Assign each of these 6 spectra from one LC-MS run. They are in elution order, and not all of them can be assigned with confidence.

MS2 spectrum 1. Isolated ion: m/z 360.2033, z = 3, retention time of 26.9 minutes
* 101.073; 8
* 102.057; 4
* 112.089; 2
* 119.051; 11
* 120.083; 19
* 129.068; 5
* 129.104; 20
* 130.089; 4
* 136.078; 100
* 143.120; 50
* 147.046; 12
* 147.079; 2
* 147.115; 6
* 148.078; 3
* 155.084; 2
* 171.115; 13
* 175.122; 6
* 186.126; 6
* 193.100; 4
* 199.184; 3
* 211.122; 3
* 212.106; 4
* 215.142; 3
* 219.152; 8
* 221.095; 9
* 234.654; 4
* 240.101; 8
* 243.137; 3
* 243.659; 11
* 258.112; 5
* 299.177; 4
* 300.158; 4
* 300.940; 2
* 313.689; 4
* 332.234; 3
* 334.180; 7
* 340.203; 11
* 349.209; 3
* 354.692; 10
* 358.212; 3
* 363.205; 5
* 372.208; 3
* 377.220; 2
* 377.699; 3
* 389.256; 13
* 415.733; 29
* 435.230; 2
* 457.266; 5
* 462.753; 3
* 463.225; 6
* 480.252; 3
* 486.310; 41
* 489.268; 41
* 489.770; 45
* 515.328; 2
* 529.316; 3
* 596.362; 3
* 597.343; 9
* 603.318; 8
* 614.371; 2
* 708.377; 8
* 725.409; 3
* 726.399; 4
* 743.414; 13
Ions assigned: {"147.115": "y1+ +K", "332.234": "y3+ +GK", "389.256": "y4+ +G", "486.310": "y5+ +P", "243.659": "y5++", "614.371": "y6+ +Q", "743.414": "y7+ +E", "372.208": "y7++", "457.266": "y9++ +GI", "221.095": "b2+ +YG", "334.180": "b3+ +I", "463.225": "b4+ +E", "129.104": "y1-H2O+", "130.089": "y1-NH3+", "597.343": "y6-NH3+", "299.177": "y6-NH3++", "725.409": "y7-H2O+", "363.205": "y7-H2O++", "193.100": "a2+", "435.230": "a4+", "212.106": "int. PGG", "300.158": "int. GIE", "340.203": "int. PGGK", "101.073": "imm Q", "102.057": "imm E", "136.078": "imm Y"}
Rank 1: YGIEQPGGKK selected as M+2
Estimated probability: 99%
Molecular formula: C48H77N13O15
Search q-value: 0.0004
Protein match: Phosphate/phosphite/phosphonate ABC transporter substrate-binding protein (RAK27_07230, A0AAW9JT57)
Order not shown by the fragments: G8-K9

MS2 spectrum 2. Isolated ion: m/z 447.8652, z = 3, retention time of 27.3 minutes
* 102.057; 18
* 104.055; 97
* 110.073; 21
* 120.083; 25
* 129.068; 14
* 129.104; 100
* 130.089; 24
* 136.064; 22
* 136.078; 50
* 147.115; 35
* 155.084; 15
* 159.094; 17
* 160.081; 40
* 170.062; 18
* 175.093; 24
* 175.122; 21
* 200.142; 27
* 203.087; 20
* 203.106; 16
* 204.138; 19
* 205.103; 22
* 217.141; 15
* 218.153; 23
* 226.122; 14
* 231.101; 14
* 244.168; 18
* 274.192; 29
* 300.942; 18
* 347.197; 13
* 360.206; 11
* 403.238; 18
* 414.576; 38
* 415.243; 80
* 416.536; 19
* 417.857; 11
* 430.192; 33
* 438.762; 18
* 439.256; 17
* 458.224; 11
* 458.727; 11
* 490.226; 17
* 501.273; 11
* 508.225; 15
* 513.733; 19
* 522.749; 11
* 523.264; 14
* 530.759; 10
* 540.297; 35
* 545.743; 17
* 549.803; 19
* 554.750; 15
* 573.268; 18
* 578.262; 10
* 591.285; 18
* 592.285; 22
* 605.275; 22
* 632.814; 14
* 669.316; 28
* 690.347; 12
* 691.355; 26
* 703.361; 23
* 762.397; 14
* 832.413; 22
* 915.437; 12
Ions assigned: {"175.122": "y1+ +R", "274.192": "y2+ +V", "403.238": "y3+ +E", "540.297": "y4+ +H", "703.361": "y5+ +Y", "832.413": "y6+ +E", "490.226": "y7++ +M[Oxidation]", "554.750": "y8++ +E", "605.275": "y9++ +T", "458.224": "y7-CH4SO++", "522.749": "y8-CH4SO++", "545.743": "y8-H2O++", "205.103": "a2+", "102.057": "imm E", "104.055": "imm M", "110.073": "imm H", "136.078": "imm Y", "458.727": "y7-CH4SO++ isotope"}
Rank 1: MTEM[Oxidation]EYHEVR selected as M+1
Estimated probability: 99%
Molecular formula: C55H85N15O20S2
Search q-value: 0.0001
Protein match: Endonuclease MutS2 (mutS2, A0AAW9JPK1)
Order not shown by the fragments: none

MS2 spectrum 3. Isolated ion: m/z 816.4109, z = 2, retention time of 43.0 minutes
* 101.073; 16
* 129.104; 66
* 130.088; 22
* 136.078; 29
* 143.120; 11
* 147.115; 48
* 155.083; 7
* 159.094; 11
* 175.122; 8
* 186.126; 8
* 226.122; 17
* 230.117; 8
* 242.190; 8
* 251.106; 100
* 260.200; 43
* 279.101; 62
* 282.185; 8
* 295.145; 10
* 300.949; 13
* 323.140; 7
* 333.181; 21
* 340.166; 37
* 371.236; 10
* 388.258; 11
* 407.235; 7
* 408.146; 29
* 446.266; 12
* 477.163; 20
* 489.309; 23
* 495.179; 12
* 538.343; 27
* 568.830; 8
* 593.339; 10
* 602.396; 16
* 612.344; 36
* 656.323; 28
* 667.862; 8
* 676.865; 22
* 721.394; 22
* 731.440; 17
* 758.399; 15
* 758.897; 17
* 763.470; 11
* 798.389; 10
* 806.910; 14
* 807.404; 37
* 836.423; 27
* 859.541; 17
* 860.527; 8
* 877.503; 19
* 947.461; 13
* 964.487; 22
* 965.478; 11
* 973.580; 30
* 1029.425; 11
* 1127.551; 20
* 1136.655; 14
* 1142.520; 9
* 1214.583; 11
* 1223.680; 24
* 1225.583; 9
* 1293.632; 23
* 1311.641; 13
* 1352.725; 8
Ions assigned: {"147.115": "y1+ +K", "260.200": "y2+ +L", "388.258": "y3+ +Q", "489.309": "y4+ +T", "602.396": "y5+ +L", "731.440": "y6+ +E", "859.541": "y7+ +K", "973.580": "y8+ +N", "1136.655": "y9+ +Y", "568.830": "y9++", "1223.680": "y10+ +S", "612.344": "y10++", "1352.725": "y11+ +E", "676.865": "y11++", "758.399": "y12++ +Y", "279.101": "b2+ +DY", "408.146": "b3+ +E", "495.179": "b4+ +S", "1029.425": "b8+", "1142.520": "b9+ +L", "129.104": "y1-H2O+", "130.088": "y1-NH3+", "242.190": "y2-H2O+", "371.236": "y3-NH3+", "667.862": "y11-H2O++", "477.163": "b4-H2O+", "251.106": "a2+", "806.910": "parent-H2O++", "807.404": "parent-NH3++", "230.117": "int. TQ", "101.073": "imm Q", "136.078": "imm Y", "758.897": "y12++ isotope"}
Rank 1: DYESYNKELTQLK selected as M+1
Estimated probability: 65%
Competing matches: DYESYNKEITQLK selected as M+1 [30%]
Mass alone cannot separate the I and L versions.

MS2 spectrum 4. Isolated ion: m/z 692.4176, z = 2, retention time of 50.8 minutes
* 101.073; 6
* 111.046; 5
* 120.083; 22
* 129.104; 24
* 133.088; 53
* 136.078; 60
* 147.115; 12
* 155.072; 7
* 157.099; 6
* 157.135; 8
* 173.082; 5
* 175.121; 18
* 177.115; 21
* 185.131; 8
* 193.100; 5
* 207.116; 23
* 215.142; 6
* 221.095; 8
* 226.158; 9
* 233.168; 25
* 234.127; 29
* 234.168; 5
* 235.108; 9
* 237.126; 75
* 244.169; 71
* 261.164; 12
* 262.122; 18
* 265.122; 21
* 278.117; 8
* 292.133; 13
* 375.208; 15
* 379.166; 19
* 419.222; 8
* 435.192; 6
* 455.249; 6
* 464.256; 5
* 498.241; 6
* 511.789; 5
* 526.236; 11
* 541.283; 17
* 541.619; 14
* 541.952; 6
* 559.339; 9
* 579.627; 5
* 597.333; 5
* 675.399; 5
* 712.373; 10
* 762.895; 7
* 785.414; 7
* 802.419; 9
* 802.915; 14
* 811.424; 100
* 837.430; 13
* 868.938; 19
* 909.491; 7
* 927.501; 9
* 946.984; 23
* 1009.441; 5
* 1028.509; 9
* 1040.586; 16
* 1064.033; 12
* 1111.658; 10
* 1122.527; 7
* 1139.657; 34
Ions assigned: {"147.115": "y1+ +K", "244.169": "y2+ +P", "927.501": "b8+", "464.256": "b8++", "1040.586": "b9+ +L", "1139.657": "b10+ +V", "129.104": "y1-H2O+", "226.158": "y2-H2O+", "909.491": "b8-H2O+", "455.249": "b8-H2O++", "511.789": "b9-H2O++", "1111.658": "a10+"}
Rank 1: NRIEELATLVPK selected as M+1
Estimated probability: 65%

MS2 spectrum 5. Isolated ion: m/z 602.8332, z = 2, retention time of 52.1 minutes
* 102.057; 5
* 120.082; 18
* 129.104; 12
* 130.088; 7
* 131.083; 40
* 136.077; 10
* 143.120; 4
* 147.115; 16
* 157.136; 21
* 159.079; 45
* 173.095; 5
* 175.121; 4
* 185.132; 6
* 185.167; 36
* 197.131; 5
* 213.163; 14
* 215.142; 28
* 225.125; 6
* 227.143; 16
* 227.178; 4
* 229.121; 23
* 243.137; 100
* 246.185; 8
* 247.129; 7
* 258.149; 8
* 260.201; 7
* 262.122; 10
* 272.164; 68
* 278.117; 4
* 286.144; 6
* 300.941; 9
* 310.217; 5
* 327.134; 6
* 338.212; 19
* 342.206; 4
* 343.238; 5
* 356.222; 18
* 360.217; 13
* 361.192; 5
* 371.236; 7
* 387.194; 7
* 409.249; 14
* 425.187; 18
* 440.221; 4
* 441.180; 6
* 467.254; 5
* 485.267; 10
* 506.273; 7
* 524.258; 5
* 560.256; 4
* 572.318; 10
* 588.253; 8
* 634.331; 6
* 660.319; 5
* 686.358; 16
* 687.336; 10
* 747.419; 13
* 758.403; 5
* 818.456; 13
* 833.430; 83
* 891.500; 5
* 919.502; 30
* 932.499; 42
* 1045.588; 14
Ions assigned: {"147.115": "y1+ +K", "246.185": "y2+ +V", "409.249": "y3+ +Y", "572.318": "y4+ +Y", "686.358": "y5+ +N", "833.430": "y6+ +F", "932.499": "y7+ +V", "1045.588": "y8+ +L", "159.079": "b2+ +SA", "272.164": "b3+ +L", "371.236": "b4+ +V", "129.104": "y1-H2O+", "130.088": "y1-NH3+", "131.083": "a2+", "343.238": "a4+", "157.136": "int. AL-CO", "185.132": "int. AL", "185.167": "int. LV-CO", "213.163": "int. LV", "262.122": "int. FN", "278.117": "int. NY", "361.192": "int. VFN", "425.187": "int. FNY", "441.180": "int. NYY", "524.258": "int. VFNY", "588.253": "int. FNYY", "120.082": "imm F", "136.077": "imm Y"}
Rank 1: SALVFNYYVK selected as M+1
Estimated probability: 99%
Molecular formula: C59H86N12O15
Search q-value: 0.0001
Protein match: Endolytic murein transglycosylase (mltG, A0AAW9K061)
Order not shown by the fragments: S1-A2

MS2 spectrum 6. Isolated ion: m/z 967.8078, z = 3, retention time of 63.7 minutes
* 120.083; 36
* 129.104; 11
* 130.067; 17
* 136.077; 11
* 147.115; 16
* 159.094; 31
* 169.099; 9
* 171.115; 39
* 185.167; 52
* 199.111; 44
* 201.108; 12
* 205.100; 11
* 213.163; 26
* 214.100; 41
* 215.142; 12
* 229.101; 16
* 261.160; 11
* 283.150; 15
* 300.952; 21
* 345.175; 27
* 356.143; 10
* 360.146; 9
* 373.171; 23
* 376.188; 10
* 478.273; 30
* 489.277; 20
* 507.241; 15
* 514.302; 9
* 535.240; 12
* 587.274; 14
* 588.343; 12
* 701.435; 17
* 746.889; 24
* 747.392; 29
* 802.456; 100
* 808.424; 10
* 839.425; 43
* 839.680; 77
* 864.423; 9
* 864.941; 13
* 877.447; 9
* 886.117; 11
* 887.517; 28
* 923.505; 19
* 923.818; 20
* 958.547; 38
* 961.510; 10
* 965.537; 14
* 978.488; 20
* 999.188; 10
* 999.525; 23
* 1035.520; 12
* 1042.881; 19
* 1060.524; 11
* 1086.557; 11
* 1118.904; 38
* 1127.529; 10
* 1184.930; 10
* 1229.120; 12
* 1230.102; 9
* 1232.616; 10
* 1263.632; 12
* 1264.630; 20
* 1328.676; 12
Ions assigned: {"514.302": "y4+", "877.447": "y7+ +TFD", "978.488": "y16++", "1229.120": "y21++", "1264.630": "y22++ +A", "373.171": "b2+ +WW", "864.423": "b15-H2O++", "864.941": "b15-NH3++", "1127.529": "b19-H2O++", "345.175": "a2+", "120.083": "imm F", "159.094": "imm W"}
Rank 1: WWASVSDLPHLNEPIMM[Oxidation]TFDELPR selected as M+1
Estimated probability: 20%
Competing matches: WWASVSDLPHLNEPIM[Oxidation]MTFDELPR selected as M+1 [15%]
Localization is not certain.

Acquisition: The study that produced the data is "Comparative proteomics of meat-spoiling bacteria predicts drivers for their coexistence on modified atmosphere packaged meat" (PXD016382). Proteins were subjected to digestion with trypsin. Mass spectrometer Q Exactive HF-X, fragmentation HCD.